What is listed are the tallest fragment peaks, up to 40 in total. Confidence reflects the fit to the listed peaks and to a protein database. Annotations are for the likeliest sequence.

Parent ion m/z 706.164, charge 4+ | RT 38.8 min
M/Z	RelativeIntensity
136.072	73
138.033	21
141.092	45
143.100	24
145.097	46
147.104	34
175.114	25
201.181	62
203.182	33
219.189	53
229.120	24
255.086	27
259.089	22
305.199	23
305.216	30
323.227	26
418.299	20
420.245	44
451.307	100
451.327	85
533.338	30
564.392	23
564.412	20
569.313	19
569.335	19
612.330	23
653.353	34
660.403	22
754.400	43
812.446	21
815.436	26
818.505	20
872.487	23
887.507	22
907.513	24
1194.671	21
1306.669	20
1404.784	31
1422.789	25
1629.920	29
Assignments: y5 = 569.31, y7 +NA = 754.40, b1 +[iTRAQ8plex]-D = 420.25, b9 = 1629.92, b9(2+) = 815.44, whole tag = 305.22
Shortlist:
* [iTRAQ8plex]-DIYTGDK[iTRAQ8plex]VEIVILNASGIHR, probability 60%
Neutral mass: 2820.627 Da

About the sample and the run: The origin of the sample is Arachis hypogaea. Sample conditions: run type: fraction series; material: shell; extract: high-pH reversed-phase peptide fraction; itraq channels: mixed treatment conditions. The digestion used trypsin. Measured on TripleTOF 5600.